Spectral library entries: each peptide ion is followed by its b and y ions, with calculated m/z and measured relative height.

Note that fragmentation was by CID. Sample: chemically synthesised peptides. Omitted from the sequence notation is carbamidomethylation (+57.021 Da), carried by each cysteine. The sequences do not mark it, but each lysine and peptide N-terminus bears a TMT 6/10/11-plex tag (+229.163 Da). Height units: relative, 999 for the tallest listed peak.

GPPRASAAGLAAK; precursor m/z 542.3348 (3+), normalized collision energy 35
188.6415	27 [y1(2+)]
259.6786	27 [y3(2+)]
287.1917	135 [b1]
319.2028	162 [b4(2+)]
354.7213	54 [b5(2+)]
376.2757	486 [y1]
384.2444	108 [b2]
398.2374	81 [b6(2+)]
433.7559	108 [b7(2+)]
447.3128	783 [y2]
469.2745	243 [b8(2+)]
481.2972	81 [b3]
494.8031	27 [y9(2+)]
497.7852	405 [b9(2+)]
518.3500	999 [y3]
554.3273	351 [b10(2+)]
572.8536	54 [y10(2+)]
589.8458	405 [b11(2+)]
621.3800	81 [y11(2+)]
625.3644	243 [b12(2+)]
631.4340	189 [y4]
669.9064	378 [y12(2+)]
688.4555	378 [y5]
759.4926	162 [y6]
830.5297	54 [y7]
917.5618	54 [y8]
937.5417	27 [b8]
988.5989	81 [y9]
994.5632	81 [b9]
1107.6472	27 [b10]
1178.6843	27 [b11]
1249.7214	27 [b12]

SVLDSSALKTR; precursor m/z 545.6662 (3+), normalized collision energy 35
175.1190	20 [y1]
317.2022	20 [b1]
373.7579	10 [y4(2+)]
416.2707	30 [b2]
452.7925	10 [y6(2+)]
496.3085	999 [y7(2+)]
529.3547	50 [b3]
610.3640	30 [y9(2+)]
633.4245	10 [y3]
644.3817	400 [b4]
659.8983	30 [y10(2+)]
680.4160	80 [b9(2+)]
730.9399	100 [b10(2+)]
731.4137	70 [b5]
746.5086	10 [y4]
817.5457	10 [y5]
818.4457	20 [b6]
889.4828	20 [b7]

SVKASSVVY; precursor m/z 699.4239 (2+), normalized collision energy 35
317.2022	10 [b1]
416.2707	10 [b2]
422.7865	30 [b4(2+)]
466.3025	70 [b5(2+)]
509.8185	300 [b6(2+)]
559.3527	679 [b7(2+)]
608.8869	999 [b8(2+)]
773.5286	10 [b3]
931.5977	10 [b5]
982.5771	20 [y7]
1018.6297	10 [b6]
1081.6455	10 [y8]
1117.6981	20 [b7]